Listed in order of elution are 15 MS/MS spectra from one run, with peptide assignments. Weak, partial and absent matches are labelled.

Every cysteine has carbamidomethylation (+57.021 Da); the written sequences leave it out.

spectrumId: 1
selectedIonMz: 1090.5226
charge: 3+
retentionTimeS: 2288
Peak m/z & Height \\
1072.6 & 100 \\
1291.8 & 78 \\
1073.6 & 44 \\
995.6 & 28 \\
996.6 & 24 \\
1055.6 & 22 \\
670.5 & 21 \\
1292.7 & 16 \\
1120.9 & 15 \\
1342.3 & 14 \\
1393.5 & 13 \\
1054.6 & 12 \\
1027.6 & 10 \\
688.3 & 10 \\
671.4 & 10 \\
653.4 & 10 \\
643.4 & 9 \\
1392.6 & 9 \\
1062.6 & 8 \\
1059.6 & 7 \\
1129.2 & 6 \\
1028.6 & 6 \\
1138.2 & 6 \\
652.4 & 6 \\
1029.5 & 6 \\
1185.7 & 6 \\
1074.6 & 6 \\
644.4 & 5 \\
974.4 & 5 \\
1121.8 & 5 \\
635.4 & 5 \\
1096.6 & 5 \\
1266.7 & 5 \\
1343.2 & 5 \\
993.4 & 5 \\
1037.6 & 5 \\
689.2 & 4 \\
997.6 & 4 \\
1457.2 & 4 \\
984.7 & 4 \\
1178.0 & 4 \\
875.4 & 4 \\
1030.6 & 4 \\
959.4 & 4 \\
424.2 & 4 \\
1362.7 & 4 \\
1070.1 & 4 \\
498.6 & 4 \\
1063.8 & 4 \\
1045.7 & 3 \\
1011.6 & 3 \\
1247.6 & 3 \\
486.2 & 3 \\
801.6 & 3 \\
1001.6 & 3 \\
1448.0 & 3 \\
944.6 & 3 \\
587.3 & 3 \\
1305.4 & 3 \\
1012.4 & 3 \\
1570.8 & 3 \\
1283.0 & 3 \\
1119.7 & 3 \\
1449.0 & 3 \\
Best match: GATQQTTPDEPPVAASAHQ(deam)DGLTPPSAPAGQDR 85%
Assignments: 643.4: y6, 801.6: y8, 995.6: y10, 1096.6: y11, 1266.7: y13, 1072.6: y22++, 1120.9: y23++, 1185.7: y24++, 1291.8: y26++, 1342.3: y27++, 1392.6: y28++, 486.2: b5, 587.3: b6, 688.3: b7, 1138.2: b23++, 1362.7: b28++, 670.5: b7-H2O, 671.4: b7-H2O iso1, 689.2: b7 iso1

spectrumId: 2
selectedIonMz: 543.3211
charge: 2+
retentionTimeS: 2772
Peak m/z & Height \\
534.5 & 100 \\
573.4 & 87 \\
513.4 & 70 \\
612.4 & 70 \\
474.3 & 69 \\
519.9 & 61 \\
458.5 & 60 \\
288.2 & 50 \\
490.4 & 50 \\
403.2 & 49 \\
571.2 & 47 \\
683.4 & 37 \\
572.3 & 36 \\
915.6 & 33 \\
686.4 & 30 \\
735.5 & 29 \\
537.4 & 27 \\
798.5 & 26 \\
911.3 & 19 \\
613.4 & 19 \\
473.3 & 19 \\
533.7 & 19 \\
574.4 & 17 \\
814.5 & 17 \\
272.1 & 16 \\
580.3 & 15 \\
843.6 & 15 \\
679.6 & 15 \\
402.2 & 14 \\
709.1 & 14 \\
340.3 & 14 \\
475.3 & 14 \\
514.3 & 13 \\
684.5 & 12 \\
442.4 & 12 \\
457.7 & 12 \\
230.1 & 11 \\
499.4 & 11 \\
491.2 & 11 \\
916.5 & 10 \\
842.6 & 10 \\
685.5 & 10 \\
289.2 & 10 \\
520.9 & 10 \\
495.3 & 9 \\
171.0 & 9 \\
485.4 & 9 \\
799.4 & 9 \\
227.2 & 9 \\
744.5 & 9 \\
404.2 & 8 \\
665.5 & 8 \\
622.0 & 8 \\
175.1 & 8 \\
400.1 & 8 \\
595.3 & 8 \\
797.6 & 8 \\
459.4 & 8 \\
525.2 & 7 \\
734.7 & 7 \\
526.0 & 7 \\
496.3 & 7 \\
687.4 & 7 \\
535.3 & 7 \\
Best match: AVTQLVAN(deam)LR 98%
Assignments: 175.1: y1, 288.2: y2, 403.2: y3, 474.3: y4, 573.4: y5, 686.4: y6, 814.5: y7, 915.6: y8, 458.5: y8++, 171.0: b2, 272.1: b3, 400.1: b4, 513.4: b5, 612.4: b6, 683.4: b7, 798.5: b8, 797.6: y7-NH3, 495.3: b5-H2O, 595.3: b6-NH3, 665.5: b7-H2O, 485.4: a5, 534.5: precursor-H2O++, 404.2: y3 iso1, 475.3: y4 iso1, 514.3: b5 iso1, 574.4: y5 iso1, 613.4: b6 iso1, 684.5: b7 iso1, 687.4: y6 iso1, 799.4: b8 iso1, 916.5: y8 iso1

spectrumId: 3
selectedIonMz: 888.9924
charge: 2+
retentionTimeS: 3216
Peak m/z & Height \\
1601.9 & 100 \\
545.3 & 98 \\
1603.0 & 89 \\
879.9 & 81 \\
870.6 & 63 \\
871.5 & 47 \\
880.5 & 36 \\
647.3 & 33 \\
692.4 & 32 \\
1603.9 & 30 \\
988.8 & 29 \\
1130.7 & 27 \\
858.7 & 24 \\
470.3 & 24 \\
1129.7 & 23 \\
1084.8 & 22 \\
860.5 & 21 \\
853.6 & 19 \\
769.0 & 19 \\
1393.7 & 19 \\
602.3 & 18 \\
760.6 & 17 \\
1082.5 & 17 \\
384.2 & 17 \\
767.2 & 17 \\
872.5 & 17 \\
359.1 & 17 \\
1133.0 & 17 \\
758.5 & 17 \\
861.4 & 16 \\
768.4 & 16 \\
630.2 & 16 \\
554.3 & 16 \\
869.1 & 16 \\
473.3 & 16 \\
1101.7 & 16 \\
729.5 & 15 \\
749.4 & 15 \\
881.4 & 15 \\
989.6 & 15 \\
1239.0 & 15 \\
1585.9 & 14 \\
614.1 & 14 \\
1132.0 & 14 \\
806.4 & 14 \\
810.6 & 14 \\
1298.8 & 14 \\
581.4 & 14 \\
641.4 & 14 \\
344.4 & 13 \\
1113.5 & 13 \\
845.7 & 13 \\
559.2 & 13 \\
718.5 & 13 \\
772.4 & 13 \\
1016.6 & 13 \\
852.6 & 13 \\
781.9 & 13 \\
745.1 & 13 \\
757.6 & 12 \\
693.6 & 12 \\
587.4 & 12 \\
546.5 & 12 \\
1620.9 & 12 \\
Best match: RLNPGPHLMLPFIDR isolated at M+1 98%
Assignments: 647.3: y5, 760.6: y6, 1239.0: y10, 810.6: y14++, 384.2: b3, 772.4: b7, 1016.6: b9, 1129.7: b10, 614.1: b11++, 1601.9: b14, 879.9: precursor-H2O++, 1603.0: b14 iso1

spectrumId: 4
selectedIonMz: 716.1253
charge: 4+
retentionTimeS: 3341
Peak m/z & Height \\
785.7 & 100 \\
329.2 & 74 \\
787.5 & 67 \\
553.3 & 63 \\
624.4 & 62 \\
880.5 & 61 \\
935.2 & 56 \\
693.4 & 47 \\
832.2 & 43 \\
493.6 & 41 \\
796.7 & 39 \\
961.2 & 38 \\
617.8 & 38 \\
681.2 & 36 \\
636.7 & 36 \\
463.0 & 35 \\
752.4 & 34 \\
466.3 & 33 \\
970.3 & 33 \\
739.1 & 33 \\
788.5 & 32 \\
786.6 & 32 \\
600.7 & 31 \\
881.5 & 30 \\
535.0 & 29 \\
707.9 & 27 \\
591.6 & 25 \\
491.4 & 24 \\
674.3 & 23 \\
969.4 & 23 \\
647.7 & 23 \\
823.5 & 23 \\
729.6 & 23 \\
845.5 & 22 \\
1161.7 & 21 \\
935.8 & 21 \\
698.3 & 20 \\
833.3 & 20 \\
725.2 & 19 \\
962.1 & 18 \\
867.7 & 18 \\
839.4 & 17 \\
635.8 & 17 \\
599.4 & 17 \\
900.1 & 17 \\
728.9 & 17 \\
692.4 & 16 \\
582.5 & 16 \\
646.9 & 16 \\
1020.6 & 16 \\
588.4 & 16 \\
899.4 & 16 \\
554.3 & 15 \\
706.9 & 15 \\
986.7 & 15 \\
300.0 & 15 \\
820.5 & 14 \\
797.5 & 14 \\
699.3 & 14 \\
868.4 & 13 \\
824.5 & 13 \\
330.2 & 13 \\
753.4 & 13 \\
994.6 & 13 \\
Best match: RLIGSFLHGSMAN(deam)ALPMALGAQASHPGR 98%
Assignments: 329.2: y3, 466.3: y4, 553.3: y5, 624.4: y6, 752.4: y7, 823.5: y8, 880.5: y9, 739.1: y15++, 796.7: y16++, 832.2: y17++, 969.4: y20++, 787.5: b7, 463.0: b8++, 491.4: b9++, 535.0: b10++, 693.4: b13++, 728.9: b14++, 785.7: b15++, 899.4: b17++, 935.2: b18++, 646.9: y13++ or y20+++, 554.3: y5 iso1, 753.4: y7 iso1, 788.5: b7 iso1, 824.5: y8 iso1, 881.5: y9 iso1

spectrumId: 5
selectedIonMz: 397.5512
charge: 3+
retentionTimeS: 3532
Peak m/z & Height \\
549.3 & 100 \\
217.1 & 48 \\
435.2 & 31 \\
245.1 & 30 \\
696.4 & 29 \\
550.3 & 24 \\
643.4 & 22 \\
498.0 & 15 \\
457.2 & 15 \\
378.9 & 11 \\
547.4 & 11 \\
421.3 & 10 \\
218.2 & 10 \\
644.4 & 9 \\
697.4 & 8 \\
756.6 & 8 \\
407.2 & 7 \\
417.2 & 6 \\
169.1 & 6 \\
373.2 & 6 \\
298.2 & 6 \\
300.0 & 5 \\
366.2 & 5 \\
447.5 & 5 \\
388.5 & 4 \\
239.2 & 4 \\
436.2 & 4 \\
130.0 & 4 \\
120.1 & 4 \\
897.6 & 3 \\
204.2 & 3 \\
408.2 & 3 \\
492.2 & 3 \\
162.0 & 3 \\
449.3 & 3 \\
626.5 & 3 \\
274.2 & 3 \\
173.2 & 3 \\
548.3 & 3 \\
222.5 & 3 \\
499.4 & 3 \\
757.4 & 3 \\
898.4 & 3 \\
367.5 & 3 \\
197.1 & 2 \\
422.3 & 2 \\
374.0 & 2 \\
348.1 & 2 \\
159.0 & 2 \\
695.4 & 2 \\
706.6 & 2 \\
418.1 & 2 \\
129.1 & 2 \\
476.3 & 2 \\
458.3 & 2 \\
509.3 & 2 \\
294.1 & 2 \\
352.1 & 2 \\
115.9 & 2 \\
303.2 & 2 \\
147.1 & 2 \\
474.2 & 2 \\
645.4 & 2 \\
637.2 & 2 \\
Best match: PVTHIWYFK 99%
Assignments: 457.2: y3, 643.4: y4, 756.6: y5, 378.9: y5++, 447.5: y6++, 498.0: y7++, 547.4: y8++, 197.1: b2, 298.2: b3, 435.2: b4, 897.6: b7, 449.3: b7++, 169.1: a2, 120.1: F immonium, 436.2: b4 iso1, 458.3: y3 iso1, 644.4: y4 iso1, 757.4: y5 iso1

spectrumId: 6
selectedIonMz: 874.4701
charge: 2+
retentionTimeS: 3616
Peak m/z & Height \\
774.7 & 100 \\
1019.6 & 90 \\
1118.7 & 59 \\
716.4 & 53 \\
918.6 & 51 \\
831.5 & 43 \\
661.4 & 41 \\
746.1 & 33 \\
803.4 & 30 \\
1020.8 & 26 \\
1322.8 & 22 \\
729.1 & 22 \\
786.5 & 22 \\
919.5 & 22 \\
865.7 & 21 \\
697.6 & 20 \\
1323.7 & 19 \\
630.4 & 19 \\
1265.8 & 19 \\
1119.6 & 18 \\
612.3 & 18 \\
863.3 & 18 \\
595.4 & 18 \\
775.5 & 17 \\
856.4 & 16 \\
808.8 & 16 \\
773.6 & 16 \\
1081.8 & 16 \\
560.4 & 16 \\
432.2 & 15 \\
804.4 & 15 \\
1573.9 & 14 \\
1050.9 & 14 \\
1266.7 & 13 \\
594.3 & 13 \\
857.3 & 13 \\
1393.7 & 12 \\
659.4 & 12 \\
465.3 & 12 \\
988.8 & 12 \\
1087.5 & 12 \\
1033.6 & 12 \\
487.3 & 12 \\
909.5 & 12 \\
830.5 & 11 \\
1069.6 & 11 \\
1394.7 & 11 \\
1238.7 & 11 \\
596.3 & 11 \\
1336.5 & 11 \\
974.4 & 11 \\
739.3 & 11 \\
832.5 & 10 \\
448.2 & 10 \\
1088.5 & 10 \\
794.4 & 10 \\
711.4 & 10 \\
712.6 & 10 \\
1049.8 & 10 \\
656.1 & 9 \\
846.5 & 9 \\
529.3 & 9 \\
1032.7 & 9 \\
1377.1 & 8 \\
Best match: SIGPAGFVTSGLTQSGLR 99%
Assignments: 432.2: y4, 560.4: y5, 661.4: y6, 831.5: y8, 918.6: y9, 1019.6: y10, 1118.7: y11, 1265.8: y12, 1322.8: y13, 1393.7: y14, 697.6: y14++, 746.1: y15++, 630.4: b7, 830.5: b9, 1087.5: b12, 1573.9: b17, 465.3: b6-H2O, 612.3: b7-H2O, 711.4: b8-H2O, 1069.6: b12-H2O, 774.7: y7 or y16++, 865.7: precursor-H2O++, 832.5: y8 iso1, 919.5: y9 iso1, 1020.8: y10 iso1, 1088.5: b12 iso1, 1119.6: y11 iso1, 1266.7: y12 iso1, 1323.7: y13 iso1, 1394.7: y14 iso1

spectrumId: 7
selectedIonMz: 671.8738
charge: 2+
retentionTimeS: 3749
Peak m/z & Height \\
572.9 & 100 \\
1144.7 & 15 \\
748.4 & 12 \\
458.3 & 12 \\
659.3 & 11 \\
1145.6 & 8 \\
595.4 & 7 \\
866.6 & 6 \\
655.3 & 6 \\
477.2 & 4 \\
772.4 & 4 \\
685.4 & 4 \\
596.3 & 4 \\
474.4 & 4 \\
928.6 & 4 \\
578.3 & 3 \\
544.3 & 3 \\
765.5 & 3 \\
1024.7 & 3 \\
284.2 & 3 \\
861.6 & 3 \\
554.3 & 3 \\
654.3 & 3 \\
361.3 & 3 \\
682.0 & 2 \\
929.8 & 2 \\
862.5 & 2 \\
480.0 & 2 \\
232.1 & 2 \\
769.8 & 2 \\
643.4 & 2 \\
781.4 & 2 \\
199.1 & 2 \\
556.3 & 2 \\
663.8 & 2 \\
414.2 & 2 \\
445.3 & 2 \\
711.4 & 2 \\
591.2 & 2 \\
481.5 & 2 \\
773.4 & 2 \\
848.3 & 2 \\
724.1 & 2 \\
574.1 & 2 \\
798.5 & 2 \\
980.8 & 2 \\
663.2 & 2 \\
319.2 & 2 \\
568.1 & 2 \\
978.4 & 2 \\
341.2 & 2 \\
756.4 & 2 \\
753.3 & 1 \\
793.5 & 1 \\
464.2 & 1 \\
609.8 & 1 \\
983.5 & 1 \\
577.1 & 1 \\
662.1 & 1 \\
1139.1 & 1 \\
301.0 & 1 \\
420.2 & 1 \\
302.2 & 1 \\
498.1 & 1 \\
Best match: VVPWLGITGTN(deam)GK 95%
Assignments: 477.2: y5, 578.3: y6, 748.4: y8, 861.6: y9, 1144.7: y11, 572.9: y11++, 595.4: b5, 765.5: b7, 866.6: b8, 1024.7: b10, 1145.6: y11 iso1

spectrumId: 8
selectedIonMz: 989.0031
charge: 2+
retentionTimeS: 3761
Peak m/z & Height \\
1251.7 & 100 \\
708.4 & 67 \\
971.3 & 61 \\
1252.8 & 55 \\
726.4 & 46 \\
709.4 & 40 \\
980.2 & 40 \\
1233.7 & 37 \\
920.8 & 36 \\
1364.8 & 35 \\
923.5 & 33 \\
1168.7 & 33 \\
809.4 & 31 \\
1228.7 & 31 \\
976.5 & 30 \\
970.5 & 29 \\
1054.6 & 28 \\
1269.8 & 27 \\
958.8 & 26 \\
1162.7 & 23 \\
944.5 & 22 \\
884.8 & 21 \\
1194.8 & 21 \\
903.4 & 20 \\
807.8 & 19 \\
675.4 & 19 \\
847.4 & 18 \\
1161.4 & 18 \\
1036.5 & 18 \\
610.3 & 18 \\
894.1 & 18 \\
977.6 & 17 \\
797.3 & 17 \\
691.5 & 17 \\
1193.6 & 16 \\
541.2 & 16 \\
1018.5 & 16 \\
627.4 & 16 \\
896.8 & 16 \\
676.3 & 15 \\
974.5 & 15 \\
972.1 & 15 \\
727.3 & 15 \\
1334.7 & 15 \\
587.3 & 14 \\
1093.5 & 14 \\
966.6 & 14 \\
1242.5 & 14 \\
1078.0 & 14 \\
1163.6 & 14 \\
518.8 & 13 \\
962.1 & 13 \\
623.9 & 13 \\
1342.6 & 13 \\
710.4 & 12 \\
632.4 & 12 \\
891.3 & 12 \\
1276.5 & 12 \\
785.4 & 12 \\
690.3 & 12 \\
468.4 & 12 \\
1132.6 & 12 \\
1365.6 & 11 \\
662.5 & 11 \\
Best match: VNLGGTAIGTGINTPEGYAAT 90%
Assignments: 708.4: y7, 809.4: y8, 923.5: y9, 1036.5: y10, 1093.5: y11, 1194.8: y12, 1251.7: y13, 1364.8: y14, 726.4: b8, 1054.6: b12, 1168.7: b13, 1269.8: b14, 690.3: y7-H2O, 980.2: precursor-H2O++, 709.4: y7 iso1, 727.3: b8 iso1, 1252.8: y13 iso1

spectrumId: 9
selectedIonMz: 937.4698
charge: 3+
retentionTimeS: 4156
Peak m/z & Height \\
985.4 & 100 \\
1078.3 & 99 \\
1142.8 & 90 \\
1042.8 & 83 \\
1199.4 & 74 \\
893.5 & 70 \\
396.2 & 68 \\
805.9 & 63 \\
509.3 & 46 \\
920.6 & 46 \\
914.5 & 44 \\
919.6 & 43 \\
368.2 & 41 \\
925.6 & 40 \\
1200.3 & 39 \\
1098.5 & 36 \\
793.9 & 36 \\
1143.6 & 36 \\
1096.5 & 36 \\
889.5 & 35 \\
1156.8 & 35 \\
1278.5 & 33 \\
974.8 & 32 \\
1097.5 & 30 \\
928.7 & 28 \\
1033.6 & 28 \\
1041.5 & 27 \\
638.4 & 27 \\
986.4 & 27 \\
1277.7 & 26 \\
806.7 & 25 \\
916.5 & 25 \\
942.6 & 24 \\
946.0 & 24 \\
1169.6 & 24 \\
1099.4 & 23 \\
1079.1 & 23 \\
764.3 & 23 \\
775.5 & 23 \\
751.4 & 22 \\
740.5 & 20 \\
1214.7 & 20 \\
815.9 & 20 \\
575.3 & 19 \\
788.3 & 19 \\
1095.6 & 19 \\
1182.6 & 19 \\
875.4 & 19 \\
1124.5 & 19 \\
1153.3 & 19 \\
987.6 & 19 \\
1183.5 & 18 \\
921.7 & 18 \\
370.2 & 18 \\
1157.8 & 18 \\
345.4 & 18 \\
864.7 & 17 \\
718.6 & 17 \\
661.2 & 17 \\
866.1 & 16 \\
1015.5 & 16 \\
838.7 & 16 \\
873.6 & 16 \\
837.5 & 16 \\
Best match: QQGVLEADEDDPEQVTLAMHTLLTR isolated at M+1 60%; else QQGVLEADEDDPEQ(deam)VTLAMHTLLTR 30%
Either deamidation, or the instrument picked a heavier isotope.
Assignments for the leading candidate: 740.5: y6, 942.6: y8, 1156.8: y10, 805.9: y14++, 920.6: y16++, 985.4: y17++, 1042.8: y18++, 1078.3: y19++, 1142.8: y20++, 1199.4: y21++, 1033.6: y18-H2O++, 638.4: b6-NH3, 925.6: b17-H2O++ or y8-NH3, 1157.8: y10 iso1

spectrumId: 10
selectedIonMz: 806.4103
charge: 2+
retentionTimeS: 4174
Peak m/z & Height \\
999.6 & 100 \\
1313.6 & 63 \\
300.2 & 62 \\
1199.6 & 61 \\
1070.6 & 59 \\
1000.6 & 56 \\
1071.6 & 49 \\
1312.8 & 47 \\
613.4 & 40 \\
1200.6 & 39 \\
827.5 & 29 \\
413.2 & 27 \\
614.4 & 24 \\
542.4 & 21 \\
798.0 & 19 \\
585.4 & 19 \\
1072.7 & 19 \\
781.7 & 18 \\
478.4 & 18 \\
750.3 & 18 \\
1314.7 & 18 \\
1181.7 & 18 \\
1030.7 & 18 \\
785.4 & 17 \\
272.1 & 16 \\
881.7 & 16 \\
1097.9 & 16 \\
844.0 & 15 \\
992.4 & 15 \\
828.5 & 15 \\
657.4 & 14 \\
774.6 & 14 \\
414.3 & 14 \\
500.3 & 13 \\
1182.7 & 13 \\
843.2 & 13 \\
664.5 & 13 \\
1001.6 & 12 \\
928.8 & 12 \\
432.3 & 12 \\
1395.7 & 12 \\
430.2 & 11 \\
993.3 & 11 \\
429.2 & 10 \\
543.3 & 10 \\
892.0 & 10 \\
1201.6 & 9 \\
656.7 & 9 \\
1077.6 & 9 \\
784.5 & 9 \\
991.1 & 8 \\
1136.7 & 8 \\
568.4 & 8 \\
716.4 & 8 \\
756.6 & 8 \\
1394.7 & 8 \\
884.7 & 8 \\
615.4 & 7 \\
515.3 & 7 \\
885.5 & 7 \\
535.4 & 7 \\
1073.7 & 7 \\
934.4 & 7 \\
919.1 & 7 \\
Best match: IWLEAN(deam)GYDAFIAK 90%
Assignments: 478.4: y4, 664.5: y6, 827.5: y7, 884.7: y8, 999.6: y9, 500.3: y9++, 1070.6: y10, 1199.6: y11, 1312.8: y12, 300.2: b2, 413.2: b3, 542.4: b4, 613.4: b5, 785.4: b7, 1394.7: b12, 585.4: a5, 828.5: y7 iso1, 1000.6: y9 iso1, 1071.6: y10 iso1, 1200.6: y11 iso1

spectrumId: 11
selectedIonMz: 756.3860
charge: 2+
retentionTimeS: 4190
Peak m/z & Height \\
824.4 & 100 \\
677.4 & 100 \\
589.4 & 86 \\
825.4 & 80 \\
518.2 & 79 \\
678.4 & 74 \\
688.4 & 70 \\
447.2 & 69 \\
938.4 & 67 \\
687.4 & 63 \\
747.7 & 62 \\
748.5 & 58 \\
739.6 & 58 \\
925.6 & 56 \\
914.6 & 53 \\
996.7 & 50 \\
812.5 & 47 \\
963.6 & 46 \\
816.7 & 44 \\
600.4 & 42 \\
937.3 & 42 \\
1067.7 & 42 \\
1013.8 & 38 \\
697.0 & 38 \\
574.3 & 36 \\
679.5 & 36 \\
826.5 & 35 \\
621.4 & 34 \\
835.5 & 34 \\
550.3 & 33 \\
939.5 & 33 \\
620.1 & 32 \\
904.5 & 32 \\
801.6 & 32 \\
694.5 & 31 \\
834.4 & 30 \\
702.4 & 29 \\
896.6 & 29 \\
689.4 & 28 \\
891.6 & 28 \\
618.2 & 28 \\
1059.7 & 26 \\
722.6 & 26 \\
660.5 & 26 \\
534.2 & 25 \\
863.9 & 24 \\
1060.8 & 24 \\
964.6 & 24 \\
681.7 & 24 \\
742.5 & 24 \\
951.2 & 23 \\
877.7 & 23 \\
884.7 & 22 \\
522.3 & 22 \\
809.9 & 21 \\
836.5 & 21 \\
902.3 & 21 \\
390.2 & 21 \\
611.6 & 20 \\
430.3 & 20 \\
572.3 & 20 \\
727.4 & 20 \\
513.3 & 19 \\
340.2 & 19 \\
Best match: VMETLIFGSMN(deam)LR 55%
Assignments: 534.2: y4, 621.4: y5, 678.4: y6, 825.4: y7, 938.4: y8, 574.3: b5, 687.4: b6, 834.4: b7, 747.7: precursor-H2O++, 679.5: y6 iso1, 826.5: y7 iso1, 939.5: y8 iso1

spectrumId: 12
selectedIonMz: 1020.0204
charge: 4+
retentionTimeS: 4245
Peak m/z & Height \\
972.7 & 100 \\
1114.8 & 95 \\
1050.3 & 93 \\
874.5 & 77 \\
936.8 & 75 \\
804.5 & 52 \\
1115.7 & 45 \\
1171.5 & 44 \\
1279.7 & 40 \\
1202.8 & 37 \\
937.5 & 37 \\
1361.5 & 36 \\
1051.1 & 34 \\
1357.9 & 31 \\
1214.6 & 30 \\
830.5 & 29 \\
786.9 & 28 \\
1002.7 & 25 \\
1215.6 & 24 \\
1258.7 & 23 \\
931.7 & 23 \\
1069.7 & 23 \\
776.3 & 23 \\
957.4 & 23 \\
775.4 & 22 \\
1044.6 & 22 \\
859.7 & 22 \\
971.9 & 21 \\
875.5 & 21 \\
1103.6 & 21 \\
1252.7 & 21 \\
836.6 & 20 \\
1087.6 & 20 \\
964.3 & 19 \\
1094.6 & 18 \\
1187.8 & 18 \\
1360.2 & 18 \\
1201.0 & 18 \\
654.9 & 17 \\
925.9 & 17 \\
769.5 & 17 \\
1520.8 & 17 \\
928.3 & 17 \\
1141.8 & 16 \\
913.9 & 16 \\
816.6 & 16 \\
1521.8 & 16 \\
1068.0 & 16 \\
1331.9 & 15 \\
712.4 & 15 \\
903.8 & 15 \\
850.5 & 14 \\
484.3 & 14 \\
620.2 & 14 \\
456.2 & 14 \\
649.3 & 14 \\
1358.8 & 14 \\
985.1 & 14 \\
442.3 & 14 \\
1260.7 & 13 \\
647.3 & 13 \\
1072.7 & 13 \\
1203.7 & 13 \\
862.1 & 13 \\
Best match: VITEGFKVPTGEVYQSIEGVAGELGCHLVSDGGVRPYR isolated at M+1 85%
Assignments: 804.5: y7, 786.9: y14++, 936.8: y17++, 1050.3: y20++, 1114.8: y21++, 1171.5: y22++, 1214.6: y23++, 1360.2: y25++, 647.3: b6, 775.4: b7, 874.5: b8, 1072.7: b10, 1258.7: b12, 1357.9: b13, 1520.8: b14, 1252.7: b24++, 1361.5: b26++, 1087.6: y10-H2O, 1044.6: a10, 875.5: b8 iso1, 1358.8: b13 iso1, 1521.8: b14 iso1

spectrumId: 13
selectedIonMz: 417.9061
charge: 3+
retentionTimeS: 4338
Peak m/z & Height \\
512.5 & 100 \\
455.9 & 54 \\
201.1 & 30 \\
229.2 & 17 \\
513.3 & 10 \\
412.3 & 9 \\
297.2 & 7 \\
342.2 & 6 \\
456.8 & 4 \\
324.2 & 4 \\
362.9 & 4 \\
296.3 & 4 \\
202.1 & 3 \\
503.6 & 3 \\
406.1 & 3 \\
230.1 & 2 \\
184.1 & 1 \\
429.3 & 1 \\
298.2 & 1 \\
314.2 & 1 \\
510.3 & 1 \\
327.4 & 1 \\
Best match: N(deam)LLSVADHLLR 98%
Assignments: 362.9: y6++, 455.9: y8++, 512.5: y9++, 229.2: b2, 342.2: b3, 324.2: b3-H2O, 201.1: a2

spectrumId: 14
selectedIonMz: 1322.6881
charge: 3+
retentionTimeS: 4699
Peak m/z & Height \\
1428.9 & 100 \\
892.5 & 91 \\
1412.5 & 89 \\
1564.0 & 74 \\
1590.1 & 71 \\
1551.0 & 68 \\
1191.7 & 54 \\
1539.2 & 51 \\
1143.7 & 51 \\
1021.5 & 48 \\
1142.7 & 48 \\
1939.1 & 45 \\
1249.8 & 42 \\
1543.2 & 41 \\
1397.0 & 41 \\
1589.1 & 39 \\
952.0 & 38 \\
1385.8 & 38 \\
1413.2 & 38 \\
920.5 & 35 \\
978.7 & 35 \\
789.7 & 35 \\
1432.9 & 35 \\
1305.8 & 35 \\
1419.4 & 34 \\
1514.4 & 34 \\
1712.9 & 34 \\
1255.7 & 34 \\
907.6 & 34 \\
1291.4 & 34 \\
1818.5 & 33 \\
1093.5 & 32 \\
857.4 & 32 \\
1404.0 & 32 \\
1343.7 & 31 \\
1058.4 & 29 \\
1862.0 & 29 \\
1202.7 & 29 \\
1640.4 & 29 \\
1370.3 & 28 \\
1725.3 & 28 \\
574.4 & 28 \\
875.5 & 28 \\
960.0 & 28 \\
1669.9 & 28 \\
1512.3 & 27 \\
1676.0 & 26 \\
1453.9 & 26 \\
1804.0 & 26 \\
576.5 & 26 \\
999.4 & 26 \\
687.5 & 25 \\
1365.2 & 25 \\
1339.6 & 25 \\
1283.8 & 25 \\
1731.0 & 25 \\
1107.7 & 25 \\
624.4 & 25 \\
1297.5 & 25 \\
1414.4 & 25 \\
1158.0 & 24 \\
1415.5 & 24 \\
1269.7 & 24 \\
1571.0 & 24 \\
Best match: FAIVDDQPQGAPGNLKPLIFNTAQ(deam)SSFEAGYLAAALTK isolated at M+1 35%; else FAIVDDQPQGAPGNLKPLIFN(deam)TAQ(deam)SSFEAGYLAAALTK 15%; else FAIVDDQPQGAPGN(deam)LKPLIFN(deam)TAQSSFEAGYLAAALTK 10%; else FAIVDDQPQ(deam)GAPGNLKPLIFN(deam)TAQSSFEAGYLAAALTK 5%
Assignments for the leading candidate: 574.4: y6, 687.5: y7, 907.6: y9, 978.7: y10, 1107.7: y11, 1428.9: y14, 1158.0: y22++, 1412.5: y27++, 1589.1: y31++, 1249.8: y36+++, 1142.7: b11, 1862.0: b18, 1731.0: b17-H2O

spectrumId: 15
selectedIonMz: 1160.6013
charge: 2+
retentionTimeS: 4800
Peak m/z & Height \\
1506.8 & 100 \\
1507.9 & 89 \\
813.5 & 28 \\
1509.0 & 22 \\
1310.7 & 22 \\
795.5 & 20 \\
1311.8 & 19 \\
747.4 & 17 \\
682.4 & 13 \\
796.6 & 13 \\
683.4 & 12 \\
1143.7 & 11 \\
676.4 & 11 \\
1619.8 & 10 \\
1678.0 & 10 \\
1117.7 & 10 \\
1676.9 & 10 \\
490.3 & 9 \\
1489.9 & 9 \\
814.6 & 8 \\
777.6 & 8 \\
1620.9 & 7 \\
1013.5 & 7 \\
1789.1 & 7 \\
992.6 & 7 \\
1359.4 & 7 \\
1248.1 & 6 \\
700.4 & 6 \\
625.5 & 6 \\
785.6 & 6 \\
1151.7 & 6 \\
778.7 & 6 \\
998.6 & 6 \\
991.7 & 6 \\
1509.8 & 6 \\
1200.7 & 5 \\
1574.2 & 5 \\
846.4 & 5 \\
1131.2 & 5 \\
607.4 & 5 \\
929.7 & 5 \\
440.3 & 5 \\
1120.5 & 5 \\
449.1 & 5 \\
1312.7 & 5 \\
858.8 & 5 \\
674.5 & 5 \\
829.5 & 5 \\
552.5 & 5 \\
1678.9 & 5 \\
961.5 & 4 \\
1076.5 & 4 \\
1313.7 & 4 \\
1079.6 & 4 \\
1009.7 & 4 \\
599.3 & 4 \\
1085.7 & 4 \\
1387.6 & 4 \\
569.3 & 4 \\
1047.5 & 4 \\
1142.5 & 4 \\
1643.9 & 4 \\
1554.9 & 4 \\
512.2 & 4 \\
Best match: TILSDLGLPVSFDDVAWSDLR isolated at M+1 99%
Assignments: 490.3: y4, 676.4: y5, 747.4: y6, 846.4: y7, 961.5: y8, 1076.5: y9, 1310.7: y11, 1506.8: y13, 1619.8: y14, 1676.9: y15, 700.4: b7, 813.5: b8, 1009.7: b10, 1643.9: b16, 829.5: y7-NH3, 625.5: b6-H2O, 682.4: b7-H2O, 795.5: b8-H2O, 991.7: b10-H2O, 1554.9: b15-H2O, 785.6: a8, 796.6: b8-H2O iso1, 814.6: b8 iso1, 1311.8: y11 iso1, 1507.9: y13 iso1, 1620.9: y14 iso1, 1678.0: y15 iso1

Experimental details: The sample was sourced from Cutibacterium granulosum DSM 20700. Peptides were produced with trypsin as the protease. Spectra from Orbitrap Fusion Lumos, fragmentation method CID. Fragment tolerance: 0.5 m/z.